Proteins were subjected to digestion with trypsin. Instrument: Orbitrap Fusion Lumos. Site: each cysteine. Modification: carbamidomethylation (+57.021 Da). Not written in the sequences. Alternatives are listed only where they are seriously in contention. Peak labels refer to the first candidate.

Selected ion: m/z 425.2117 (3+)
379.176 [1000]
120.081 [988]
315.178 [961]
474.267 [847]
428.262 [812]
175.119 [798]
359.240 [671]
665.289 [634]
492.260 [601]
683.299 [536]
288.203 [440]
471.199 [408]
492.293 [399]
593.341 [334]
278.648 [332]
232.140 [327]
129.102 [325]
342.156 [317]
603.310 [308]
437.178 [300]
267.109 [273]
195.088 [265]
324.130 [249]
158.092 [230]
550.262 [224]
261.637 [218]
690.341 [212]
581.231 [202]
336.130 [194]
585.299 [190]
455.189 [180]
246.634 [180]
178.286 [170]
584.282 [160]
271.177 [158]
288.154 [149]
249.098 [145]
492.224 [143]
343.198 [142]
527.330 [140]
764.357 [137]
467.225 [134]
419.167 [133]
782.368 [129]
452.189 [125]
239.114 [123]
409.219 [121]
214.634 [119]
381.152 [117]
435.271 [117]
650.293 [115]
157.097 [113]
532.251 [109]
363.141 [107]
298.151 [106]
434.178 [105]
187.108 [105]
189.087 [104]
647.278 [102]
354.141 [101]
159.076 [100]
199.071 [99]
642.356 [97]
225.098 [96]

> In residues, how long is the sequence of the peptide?
Length: 11 residues.

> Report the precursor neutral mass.
Using (m/z − 1.00728) × 3, the mass is 1272.613 Da.

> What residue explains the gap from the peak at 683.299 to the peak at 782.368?
The gap is 99.069, which matches valine (V), residue mass 99.068.

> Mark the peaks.
175.119 is y1, 232.140 is y2, 379.176 is y3, 492.260 is y4, 246.634 is y4++, 354.141 is b3, 455.189 is b4, 683.299 is b6, 342.156 is b6++, 782.368 is b7, 550.262 is b10++, 158.092 is y1-NH3, 315.178 is y3-CH4SO, 428.262 is y4-CH4SO, 214.634 is y4-CH4SO++, 527.330 is y5-CH4SO, 642.356 is y6-CH4SO, 199.071 is b2-H2O, 336.130 is b3-H2O, 437.178 is b4-H2O, 665.289 is b6-H2O, 764.357 is b7-H2O, 189.087 is a2, 467.225 is internal HTID

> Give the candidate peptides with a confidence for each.
- ESHTIDVLM[Oxidation]GR, probability 0.99

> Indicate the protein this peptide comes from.
Transcriptional regulatory protein PhoP (phoP, Q8X738), residues 186 to 196.